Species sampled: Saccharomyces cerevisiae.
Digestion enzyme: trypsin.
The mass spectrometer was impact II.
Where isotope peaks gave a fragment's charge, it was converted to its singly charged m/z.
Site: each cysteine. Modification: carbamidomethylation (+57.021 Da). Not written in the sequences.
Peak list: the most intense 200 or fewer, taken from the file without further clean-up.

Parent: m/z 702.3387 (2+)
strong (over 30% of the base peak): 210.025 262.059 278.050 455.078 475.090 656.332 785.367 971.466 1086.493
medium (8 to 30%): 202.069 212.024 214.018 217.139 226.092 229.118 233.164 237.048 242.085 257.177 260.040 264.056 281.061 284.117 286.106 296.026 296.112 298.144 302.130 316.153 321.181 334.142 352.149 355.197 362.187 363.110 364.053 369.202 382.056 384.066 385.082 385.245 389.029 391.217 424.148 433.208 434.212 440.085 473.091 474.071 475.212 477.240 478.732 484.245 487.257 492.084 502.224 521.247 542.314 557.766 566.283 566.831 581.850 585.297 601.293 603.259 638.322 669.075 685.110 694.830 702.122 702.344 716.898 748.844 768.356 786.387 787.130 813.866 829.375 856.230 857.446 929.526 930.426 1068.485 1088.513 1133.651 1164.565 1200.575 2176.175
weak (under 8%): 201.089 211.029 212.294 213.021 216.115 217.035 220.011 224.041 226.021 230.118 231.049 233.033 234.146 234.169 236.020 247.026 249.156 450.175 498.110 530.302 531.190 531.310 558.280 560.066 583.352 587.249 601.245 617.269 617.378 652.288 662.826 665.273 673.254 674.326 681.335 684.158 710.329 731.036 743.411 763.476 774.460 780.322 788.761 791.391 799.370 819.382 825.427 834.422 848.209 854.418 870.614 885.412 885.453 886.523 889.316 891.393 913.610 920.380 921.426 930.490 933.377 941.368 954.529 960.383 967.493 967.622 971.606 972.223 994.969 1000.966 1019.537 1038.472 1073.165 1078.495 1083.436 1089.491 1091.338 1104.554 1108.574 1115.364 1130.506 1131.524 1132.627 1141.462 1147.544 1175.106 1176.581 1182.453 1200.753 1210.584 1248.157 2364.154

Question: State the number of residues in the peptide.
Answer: Residue count: 13.

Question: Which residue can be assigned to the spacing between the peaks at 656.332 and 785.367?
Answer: The residue matching the gap of 129.035 is glutamate (E), residue mass 129.043.

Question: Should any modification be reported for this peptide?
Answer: No, there is none to report.

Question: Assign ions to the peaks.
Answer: y2 = 234.146 | internal IDS = 316.153 | y3 = 321.181 | internal TYS-H2O = 334.142 | internal TYS = 352.149 | b4 = 433.208 | y8-NH3++ = 434.212 | y9-H2O++ = 477.240 | y4 = 484.245 | b5-H2O = 502.224 | y5 = 585.297 | b6-H2O = 601.293 | y6-H2O = 638.322 | y6 = 656.332 | p++ = 702.344 | y7-NH3 = 768.356 | y7 = 785.367 | b8 = 819.382 | y9 = 971.466 | y10-H2O = 1068.485 | y10 = 1086.493

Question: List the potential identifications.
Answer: GFIDSVEATYSSK
Confidence in the match: 0.99
Other contenders: none close

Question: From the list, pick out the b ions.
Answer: b4 and b8.